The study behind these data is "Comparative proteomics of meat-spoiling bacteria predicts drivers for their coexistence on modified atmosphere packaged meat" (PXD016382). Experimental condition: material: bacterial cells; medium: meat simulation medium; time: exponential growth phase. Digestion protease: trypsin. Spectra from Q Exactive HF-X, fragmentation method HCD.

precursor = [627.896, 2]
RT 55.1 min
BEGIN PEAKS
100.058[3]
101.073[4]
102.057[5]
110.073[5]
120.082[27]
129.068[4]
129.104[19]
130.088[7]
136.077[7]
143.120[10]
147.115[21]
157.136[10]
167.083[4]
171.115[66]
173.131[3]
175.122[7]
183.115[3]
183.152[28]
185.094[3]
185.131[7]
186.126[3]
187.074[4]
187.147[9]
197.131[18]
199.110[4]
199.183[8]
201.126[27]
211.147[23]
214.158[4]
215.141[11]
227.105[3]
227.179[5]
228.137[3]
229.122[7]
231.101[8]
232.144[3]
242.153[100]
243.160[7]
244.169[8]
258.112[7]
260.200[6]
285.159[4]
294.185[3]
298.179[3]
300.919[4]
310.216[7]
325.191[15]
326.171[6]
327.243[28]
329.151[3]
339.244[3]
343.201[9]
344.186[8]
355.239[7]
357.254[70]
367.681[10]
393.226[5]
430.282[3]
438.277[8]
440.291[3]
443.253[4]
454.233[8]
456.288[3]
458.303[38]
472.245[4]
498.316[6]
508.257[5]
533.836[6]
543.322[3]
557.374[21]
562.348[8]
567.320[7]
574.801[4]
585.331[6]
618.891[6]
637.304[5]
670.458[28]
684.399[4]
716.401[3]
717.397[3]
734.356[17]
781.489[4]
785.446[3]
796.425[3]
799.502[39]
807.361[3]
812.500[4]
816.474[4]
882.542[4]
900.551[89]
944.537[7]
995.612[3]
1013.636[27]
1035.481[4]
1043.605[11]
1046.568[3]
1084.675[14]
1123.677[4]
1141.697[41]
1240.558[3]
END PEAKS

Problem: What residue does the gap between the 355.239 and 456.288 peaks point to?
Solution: The match is threonine (T): gap 101.049, residue mass 101.048.

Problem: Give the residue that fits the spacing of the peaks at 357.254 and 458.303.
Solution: Here the gap is 101.049, a match for threonine (T) with its residue mass of 101.048.

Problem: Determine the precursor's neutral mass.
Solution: 1253.777 Da [(m/z − 1.00728) × 2].

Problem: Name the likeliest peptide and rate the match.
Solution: IGALTEIVTPLK (prob. 99%)

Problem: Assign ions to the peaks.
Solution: [(101.073, "int(GA-CO)"), (102.057, "imm. E"), (129.068, "int(GA)"), (129.104, "y1-H2O"), (130.088, "y1-NH3"), (143.120, "a2"), (147.115, "y1"), (157.136, "int(AL-CO)"), (171.115, "b2"), (173.131, "int(VT-CO)"), (183.115, "int(VT-H2O)"), (183.152, "int(PL-CO)"), (185.131, "int(AL)"), (187.147, "int(LT-CO)"), (197.131, "int(LT-H2O)"), (199.110, "int(TP)"), (201.126, "int(VT)"), (211.147, "int(PL)"), (214.158, "a3"), (215.141, "int(LT)"), (231.101, "int(TE)"), (242.153, "b3"), (260.200, "y2"), (298.179, "int(VTP)"), (327.243, "a4"), (339.244, "y3-H2O"), (343.201, "int(GALT)"), (344.186, "int(LTE)"), (355.239, "b4"), (357.254, "y3"), (438.277, "b5-H2O"), (440.291, "y4-H2O"), (443.253, "int(TEIV)"), (456.288, "b5"), (458.303, "y4"), (498.316, "y9-H2O++"), (533.836, "y10-H2O++"), (557.374, "y5"), (562.348, "y11-H2O++"), (567.320, "b6-H2O"), (585.331, "b6"), (618.891, "prec-H2O++"), (670.458, "y6"), (781.489, "y7-H2O"), (799.502, "y7"), (882.542, "y8-H2O"), (900.551, "y8"), (1013.636, "y9"), (1084.675, "y10"), (1123.677, "y11-H2O"), (1141.697, "y11")]
Probable co-eluting peptide: DILDGKYDDLPEDAFR, charge 3, m/z 627.97; its peaks: y1 175.122, b2 229.122, y4 508.257, y5 637.304, y6 734.356, b9 1035.481, y10 1240.558